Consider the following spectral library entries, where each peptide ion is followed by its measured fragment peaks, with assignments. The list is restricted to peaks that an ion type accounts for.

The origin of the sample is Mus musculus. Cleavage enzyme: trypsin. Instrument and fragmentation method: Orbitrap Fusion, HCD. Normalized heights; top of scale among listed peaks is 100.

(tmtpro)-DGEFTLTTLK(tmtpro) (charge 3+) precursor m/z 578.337
```
#1 120.081; 32 [immonium F]
#2 305.215; 11 [cleaved tag]
#3 420.242; 9 [b1]
#4 451.322; 100 [y1]
#5 477.265; 7 [b2]
#6 564.406; 42 [y2]
#7 606.307; 61 [b3]
#8 665.453; 21 [y3]
#9 753.376; 52 [b4]
#10 766.501; 18 [y4]
#11 836.412; 47 [b5-H2O]
#12 854.423; 46 [b5]
#13 967.506; 9 [b6]
```
P(correct): 0.99

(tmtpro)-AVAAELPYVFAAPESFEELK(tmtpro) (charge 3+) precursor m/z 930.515
```
#1 120.081; 12 [immonium F]
#2 199.108; 5 [int. PE-CO]
#3 227.103; 10 [int. PE]
#4 233.129; 21 [int. PY-CO]
#5 261.124; 30 [int. PY]
#6 305.216; 7 [cleaved tag]
#7 314.135; 6 [int. PES]
#8 360.193; 10 [int. PYV]
#9 376.254; 8 [b1]
#10 451.321; 39 [y1]
#11 475.321; 11 [b2]
#12 546.358; 11 [b3]
#13 564.405; 19 [y2]
#14 617.396; 11 [b4]
#15 693.450; 11 [y3]
#16 718.445; 5 [a5]
#17 746.440; 57 [b5]
#18 822.495; 13 [y4]
#19 859.524; 100 [b6]
#20 969.560; 6 [y5]
#21 1056.589; 8 [y6]
#22 1119.639; 8 [b8]
#23 1282.688; 22 [y8]
#24 1283.694; 32 [y8 iso1]
```
P(correct): 0.99